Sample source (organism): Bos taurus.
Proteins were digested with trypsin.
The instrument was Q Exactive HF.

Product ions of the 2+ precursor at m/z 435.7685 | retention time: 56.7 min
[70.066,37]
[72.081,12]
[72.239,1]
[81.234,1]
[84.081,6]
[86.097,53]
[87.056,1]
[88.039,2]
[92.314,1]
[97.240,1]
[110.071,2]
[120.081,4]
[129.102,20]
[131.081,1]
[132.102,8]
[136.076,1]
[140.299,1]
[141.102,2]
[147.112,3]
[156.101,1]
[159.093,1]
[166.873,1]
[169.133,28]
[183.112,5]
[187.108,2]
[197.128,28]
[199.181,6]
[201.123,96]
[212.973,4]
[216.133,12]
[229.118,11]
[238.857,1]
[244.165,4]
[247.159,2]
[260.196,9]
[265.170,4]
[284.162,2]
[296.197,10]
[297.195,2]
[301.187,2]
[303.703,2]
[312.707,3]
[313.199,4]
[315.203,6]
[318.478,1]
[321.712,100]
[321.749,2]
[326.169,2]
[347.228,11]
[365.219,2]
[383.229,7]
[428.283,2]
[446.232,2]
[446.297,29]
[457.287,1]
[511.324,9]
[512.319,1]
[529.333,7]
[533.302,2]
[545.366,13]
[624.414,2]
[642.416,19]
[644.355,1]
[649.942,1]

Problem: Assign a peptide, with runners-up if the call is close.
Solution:
* DLPVVSKL (99%)

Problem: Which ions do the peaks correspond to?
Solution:
y1+ +L 132.102
y2+ +K 260.196
y3+ +S 347.228
y4+ +V 446.297
y5+ +V 545.366
y6+ +P 642.416
y6++ 321.712
b2+ +DL 229.118
b3+ +P 326.169
y4-H2O+ 428.283
y6-H2O++ 312.707
y6-NH3++ 313.199
a1+ 88.039
a2+ 201.123
internal PV-CO 169.133
internal VS 187.108
internal PV 197.128
internal SK 216.133
internal PVV 296.197
internal VSK 315.203
internal PVVS 383.229
internal PVVSK 511.324
imm P 70.066
imm V 72.081
imm K-NH3 84.081
imm L/I 86.097